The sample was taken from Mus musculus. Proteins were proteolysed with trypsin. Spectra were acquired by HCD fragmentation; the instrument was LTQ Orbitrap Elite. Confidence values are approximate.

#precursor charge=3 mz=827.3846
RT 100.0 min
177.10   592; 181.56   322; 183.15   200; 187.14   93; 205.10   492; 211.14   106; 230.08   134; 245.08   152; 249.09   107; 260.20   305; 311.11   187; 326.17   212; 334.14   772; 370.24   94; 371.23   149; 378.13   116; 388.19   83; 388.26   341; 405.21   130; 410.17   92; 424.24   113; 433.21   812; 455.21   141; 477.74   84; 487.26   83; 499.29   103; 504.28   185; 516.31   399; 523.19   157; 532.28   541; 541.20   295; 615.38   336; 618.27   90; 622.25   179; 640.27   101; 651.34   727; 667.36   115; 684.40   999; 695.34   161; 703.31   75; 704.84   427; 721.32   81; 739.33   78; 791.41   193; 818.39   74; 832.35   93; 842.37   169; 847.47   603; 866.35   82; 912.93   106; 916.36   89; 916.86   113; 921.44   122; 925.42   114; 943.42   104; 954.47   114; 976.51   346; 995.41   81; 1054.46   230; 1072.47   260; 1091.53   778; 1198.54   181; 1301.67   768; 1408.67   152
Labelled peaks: -
Proposed peptide: unassigned